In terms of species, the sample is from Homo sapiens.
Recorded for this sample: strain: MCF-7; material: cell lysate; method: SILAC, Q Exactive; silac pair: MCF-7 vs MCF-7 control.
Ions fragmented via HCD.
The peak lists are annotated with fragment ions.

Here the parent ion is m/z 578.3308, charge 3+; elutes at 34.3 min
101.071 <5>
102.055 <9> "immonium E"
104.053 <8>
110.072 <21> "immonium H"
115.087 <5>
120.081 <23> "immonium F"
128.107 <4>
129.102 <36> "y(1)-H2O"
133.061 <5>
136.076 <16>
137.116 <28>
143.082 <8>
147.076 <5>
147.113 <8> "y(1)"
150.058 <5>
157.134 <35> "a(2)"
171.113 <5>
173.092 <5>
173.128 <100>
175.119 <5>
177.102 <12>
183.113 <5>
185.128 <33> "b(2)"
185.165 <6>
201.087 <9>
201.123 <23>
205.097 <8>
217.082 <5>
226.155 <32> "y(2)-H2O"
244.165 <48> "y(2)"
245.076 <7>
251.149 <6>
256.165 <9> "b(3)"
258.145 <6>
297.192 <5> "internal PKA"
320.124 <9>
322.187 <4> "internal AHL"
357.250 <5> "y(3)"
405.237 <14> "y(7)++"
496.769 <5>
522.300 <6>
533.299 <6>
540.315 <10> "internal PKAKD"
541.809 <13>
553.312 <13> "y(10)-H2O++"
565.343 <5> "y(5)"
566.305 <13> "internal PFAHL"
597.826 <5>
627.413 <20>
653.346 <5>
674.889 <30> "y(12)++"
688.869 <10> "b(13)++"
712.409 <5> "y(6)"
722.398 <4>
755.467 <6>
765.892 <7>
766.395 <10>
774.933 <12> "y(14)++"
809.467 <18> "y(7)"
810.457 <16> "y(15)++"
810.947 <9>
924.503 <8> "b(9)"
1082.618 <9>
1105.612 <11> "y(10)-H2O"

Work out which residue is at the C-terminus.
The residue is lysine (K).

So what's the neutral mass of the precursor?
By the relation M = (m/z − 1.00728) × 3, M is 1731.971 Da.

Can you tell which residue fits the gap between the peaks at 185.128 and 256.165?
The gap amounts to 71.037; the matching residue is alanine (A) at residue mass 71.037.

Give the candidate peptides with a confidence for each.
LAAEPKAKDPFAHLPK [0.99]

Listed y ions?
y1, y2, y3, y5, y6, y7, y12, y14 and y15.

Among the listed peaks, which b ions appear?
b2, b3, b9 and b13.

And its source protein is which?
Elongation factor 1-gamma (EEF1G, P26641), residues 270 to 285.

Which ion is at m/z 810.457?
The peak at m/z 810.457 is the ion y(15)++, which here means the last 15 residues (AAEPKAKDPFAHLPK), charge 2+.